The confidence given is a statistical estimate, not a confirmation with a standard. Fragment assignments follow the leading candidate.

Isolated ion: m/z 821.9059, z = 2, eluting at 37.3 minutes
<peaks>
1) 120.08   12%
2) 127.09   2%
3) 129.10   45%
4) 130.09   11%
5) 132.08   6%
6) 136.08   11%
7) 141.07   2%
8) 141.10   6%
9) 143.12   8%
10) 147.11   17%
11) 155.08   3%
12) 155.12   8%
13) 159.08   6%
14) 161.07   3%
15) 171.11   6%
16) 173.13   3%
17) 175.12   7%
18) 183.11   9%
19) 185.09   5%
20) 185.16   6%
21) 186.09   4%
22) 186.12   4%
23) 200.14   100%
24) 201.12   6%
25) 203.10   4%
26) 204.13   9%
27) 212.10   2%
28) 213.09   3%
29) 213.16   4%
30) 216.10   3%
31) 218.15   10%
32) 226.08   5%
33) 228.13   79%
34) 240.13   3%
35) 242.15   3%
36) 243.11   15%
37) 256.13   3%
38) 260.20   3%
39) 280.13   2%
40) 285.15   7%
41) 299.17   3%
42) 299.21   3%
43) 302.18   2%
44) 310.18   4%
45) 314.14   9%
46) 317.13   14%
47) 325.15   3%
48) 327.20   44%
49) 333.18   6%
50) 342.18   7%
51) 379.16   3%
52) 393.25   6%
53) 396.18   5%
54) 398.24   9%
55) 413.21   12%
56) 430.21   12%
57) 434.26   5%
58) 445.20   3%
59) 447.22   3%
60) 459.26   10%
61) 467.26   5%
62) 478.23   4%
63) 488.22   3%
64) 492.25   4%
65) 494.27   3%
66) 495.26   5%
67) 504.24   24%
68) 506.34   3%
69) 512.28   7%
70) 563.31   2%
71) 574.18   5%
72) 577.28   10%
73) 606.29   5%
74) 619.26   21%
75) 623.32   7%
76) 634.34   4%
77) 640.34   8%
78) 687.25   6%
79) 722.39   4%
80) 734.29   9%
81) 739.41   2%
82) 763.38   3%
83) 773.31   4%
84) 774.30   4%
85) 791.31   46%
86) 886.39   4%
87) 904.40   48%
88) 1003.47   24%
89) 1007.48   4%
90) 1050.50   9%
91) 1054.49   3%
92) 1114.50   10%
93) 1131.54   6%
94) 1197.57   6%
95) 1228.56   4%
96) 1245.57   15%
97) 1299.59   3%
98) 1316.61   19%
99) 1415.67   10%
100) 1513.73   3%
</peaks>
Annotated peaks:
m/z 129.10: y_1-H2O
m/z 130.09: y_1-NH3
m/z 143.12: internal VA-CO
m/z 147.11: y_1
m/z 171.11: internal VA
m/z 185.16: internal IV-CO
m/z 186.09: internal AN
m/z 200.14: a_2
m/z 201.12: y_2-NH3
m/z 213.16: internal IV
m/z 218.15: y_2
m/z 228.13: b_2
m/z 243.11: internal NQ
m/z 285.15: internal VAN
m/z 299.21: a_3
m/z 310.18: b_3-NH3
m/z 314.14: internal ANQ
m/z 327.20: b_3
m/z 333.18: y_3
m/z 342.18: internal NQV
m/z 398.24: b_4
m/z 413.21: internal VANQ
m/z 447.22: y_4
m/z 494.27: b_5-H2O
m/z 495.26: b_5-NH3
m/z 504.24: y_5
m/z 512.28: b_5
m/z 619.26: y_6
m/z 623.32: b_6-NH3
m/z 640.34: b_6
m/z 722.39: b_7-NH3
m/z 734.29: y_7
m/z 739.41: b_7
m/z 773.31: y_8-H2O
m/z 791.31: y_8
m/z 886.39: y_9-H2O
m/z 904.40: y_9
m/z 1003.47: y_10
m/z 1114.50: y_11-NH3
m/z 1245.57: y_12
m/z 1299.59: y_13-NH3
m/z 1316.61: y_13
m/z 1415.67: y_14
Proposed peptide: NIVANQVLGDDGNDAK
Confidence in the match: 99%
Next best: n/a
Modifications: none
Precursor error: +0.9 ppm
Intensity explained: 71%
Backbone bonds with an ion: 14 of 15
From protein: AAA+ ATPase domain-containing protein (PTTT1_LOCUS27488, A0A8J9T7K3)
Protein's organism: Phaeodactylum tricornutum
Precursor neutral mass: 1641.797 Da
Order not shown by the fragments: N1-I2

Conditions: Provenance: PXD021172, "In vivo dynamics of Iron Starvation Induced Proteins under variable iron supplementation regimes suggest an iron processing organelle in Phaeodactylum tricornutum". Sampled organism(s): Phaeodactylum tricornutum. Recorded for this sample: material: cells. The digestion used trypsin. Measured on Q Exactive Plus.